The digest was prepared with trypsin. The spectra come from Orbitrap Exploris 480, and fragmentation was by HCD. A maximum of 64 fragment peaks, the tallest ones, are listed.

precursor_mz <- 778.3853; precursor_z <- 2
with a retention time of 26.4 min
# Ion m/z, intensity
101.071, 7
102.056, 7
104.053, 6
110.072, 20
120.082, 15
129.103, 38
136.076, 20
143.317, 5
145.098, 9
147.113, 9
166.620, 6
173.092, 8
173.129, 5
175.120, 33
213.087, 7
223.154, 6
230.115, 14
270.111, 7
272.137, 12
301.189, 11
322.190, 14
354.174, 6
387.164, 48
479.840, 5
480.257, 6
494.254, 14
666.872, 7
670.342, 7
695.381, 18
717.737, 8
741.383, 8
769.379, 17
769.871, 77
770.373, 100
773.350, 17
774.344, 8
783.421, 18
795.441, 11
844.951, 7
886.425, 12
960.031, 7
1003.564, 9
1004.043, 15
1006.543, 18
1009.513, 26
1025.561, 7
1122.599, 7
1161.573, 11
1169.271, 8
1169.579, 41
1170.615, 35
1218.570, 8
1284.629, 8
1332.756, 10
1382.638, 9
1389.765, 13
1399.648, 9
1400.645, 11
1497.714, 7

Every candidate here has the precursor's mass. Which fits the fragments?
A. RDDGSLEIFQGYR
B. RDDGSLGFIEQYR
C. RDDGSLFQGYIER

A, i.e. RDDGSLEIFQGYR. Matched b and y ions by option: 13 for A, 8 for B and 7 for C.

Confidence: near certain, 99%
Assignments: imm Q = 101.071, imm E = 102.056, imm F = 120.082, imm Y = 136.076, y1 = 175.120, b2 = 272.137, b3 = 387.164, y5 = 670.342, prec-H2O++ = 769.379, prec-NH3++ = 769.871, prec-NH3++ M+1 = 770.373, b7 = 773.350, y6 = 783.421, b8 = 886.425, y8 = 1025.561, b10 = 1161.573, y10 = 1169.579, b11 = 1218.570, y11 = 1284.629, y12-NH3 = 1382.638, y12 = 1399.648, y12 M+1 = 1400.645